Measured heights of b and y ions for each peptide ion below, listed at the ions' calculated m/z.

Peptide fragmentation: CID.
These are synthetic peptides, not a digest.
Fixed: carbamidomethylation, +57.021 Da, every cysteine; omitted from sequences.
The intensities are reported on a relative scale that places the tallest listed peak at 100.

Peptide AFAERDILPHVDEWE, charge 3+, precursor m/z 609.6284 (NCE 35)
219.113	1	b2
288.150	1	b5²⁺
290.150	1	b3
334.140	4	y2
345.664	1	b6²⁺
402.206	1	b7²⁺
419.193	1	b4
456.198	1	y7²⁺
458.748	4	b8²⁺
463.182	1	y3
507.274	1	b9²⁺
512.740	1	y8²⁺
569.282	1	y9²⁺
575.804	2	b10²⁺
578.209	1	y4
625.338	1	b11²⁺
626.796	1	y10²⁺
677.278	1	y5
682.852	3	b12²⁺
690.321	1	b6
704.846	1	y11²⁺
747.373	49	b13²⁺
769.368	2	y12²⁺
803.405	2	b7
804.886	18	y13²⁺
840.412	100	b14²⁺
878.420	1	y14²⁺
911.389	5	y7
916.489	3	b8
1013.541	1	b9
1024.473	1	y8
1137.557	1	y9
1150.600	1	b10
1249.669	1	b11
1252.584	1	y10
1364.696	1	b12
1493.738	1	b13

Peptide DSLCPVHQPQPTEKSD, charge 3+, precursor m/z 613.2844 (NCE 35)
175.090	1	y3²⁺
203.066	1	b2
221.077	1	y2
290.135	1	y5²⁺
316.150	4	b3
338.661	5	y6²⁺
349.172	1	y3
405.184	1	b7²⁺
451.217	5	y8²⁺
469.213	1	b8²⁺
476.181	12	b4
478.214	2	y4
515.246	2	y9²⁺
573.234	13	b5
579.262	7	y5
581.769	34	b10²⁺
583.775	11	y10²⁺
630.296	1	b11²⁺
633.310	1	y11²⁺
672.302	5	b6
676.315	34	y6
680.819	1	b12²⁺
681.836	100	y12²⁺
745.341	1	b13²⁺
761.851	54	y13²⁺
804.373	1	y7
809.361	3	b7
809.388	3	b14²⁺
818.393	13	y14²⁺
852.904	2	b15²⁺
861.909	1	y15²⁺
901.426	1	y8
937.420	2	b8
1029.485	1	y9
1034.472	1	b9
1162.531	1	b10
1166.544	1	y10
1362.665	1	y12

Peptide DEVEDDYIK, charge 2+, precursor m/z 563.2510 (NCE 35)
245.077	55	b2
260.197	1	y2
327.161	1	y5²⁺
344.145	21	b3
423.260	2	y3
441.216	12	y7²⁺
473.188	9	b4
505.737	1	y8²⁺
538.287	5	y4
588.215	2	b5
653.314	24	y5
703.242	2	b6
782.357	91	y6
866.305	2	b7
881.425	100	y7
979.389	11	b8
1010.468	1	y8